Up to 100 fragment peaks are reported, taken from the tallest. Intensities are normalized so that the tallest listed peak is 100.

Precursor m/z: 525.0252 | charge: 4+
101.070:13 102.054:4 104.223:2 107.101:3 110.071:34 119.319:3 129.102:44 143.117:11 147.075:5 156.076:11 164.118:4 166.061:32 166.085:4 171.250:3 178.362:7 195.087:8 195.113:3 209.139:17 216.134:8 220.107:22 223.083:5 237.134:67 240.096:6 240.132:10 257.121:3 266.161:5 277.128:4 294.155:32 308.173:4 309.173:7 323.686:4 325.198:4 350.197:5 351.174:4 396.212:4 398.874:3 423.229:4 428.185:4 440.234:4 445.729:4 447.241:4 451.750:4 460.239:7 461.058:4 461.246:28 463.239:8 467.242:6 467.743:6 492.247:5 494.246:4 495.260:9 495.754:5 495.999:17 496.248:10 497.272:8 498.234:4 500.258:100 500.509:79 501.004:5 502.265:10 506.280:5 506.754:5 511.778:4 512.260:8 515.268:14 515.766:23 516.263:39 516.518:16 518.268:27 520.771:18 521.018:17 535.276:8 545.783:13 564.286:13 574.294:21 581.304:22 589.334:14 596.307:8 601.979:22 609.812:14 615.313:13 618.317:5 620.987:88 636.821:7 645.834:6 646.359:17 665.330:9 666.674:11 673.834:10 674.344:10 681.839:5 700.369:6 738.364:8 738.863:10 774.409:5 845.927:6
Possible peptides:
- VHGLSKEQASASGAQKGRTQG (99%)
Mods: none; Elemental formula: C85H145N31O31; Monoisotopic mass: 2096.0723 Da; Precursor error: -0.3 ppm; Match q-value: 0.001; Taxon: Homo sapiens; Observed mass: 2096.072 Da; Specificity: one end was not made by the enzyme
Explained peaks: y4 (461.246); y5 (518.268); y6 (646.359); y6^2 (323.686); y8^2 (423.229); y10^2 (495.260); y12^2 (574.294); y13^2 (609.812); y14^2 (673.834); y15^2 (738.364); y16^3 (535.276); y17^2 (845.927); y17^3 (564.286); y18^3 (601.979); y19^3 (620.987); y20^3 (666.674); b2 (237.134); b3 (294.155); b8^2 (440.234); y5-18 (500.258); y14-17^2 (665.330); b9-17^2 (467.242); b11-18^2 (545.783); a2 (209.139); a3 (266.161); precursor-17^4 (520.771); internal HG (195.087); internal SK (216.134); internal HGL (308.173); immonium Q (101.070); immonium E (102.054); immonium H (110.071); b9-17^2 iso1 (467.743); precursor-17^4 iso1 (521.018); y15^2 iso1 (738.863)

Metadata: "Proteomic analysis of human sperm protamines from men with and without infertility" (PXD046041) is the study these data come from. Organism of origin: Homo sapiens. Sample conditions: material: sperm; extract: acid-extracted protamines, gel bands of protamine 1 and 2. Proteins were digested with chymotrypsin. The instrument was Orbitrap Fusion Lumos.